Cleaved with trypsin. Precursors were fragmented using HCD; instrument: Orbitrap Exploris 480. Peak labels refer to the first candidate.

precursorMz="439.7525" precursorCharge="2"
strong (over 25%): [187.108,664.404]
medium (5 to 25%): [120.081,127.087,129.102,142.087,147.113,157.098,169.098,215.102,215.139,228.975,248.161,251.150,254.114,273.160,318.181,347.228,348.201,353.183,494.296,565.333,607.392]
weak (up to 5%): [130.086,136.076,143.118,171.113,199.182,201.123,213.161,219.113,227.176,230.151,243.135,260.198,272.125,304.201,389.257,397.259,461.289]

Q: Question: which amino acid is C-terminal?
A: K, that is, lysine.

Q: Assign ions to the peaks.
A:
* 147.113 = y1 +K
* 248.161 = y2 +T
* 347.228 = y3 +V
* 494.296 = y4 +F
* 565.333 = y5 +A
* 664.404 = y6 +V
* 215.102 = b2 +DV
* 129.102 = y1-H2O
* 130.086 = y1-NH3
* 230.151 = y2-H2O
* 187.108 = a2
* 143.118 = int(VA-CO)
* 171.113 = int(VA)
* 201.123 = int(VT)
* 219.113 = int(AF)
* 318.181 = int(VAF)
* 120.081 = immonium F

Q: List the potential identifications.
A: DVVAFVTK, probability 99%

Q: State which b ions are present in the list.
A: b2.

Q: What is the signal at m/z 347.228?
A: The peak at m/z 347.228 is assigned to y3, which represents the last 3 residues (VTK), charge 1+.

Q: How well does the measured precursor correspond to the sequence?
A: With a calculated m/z of 439.7527, the error comes to -0.5 ppm.

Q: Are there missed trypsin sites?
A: No missed sites.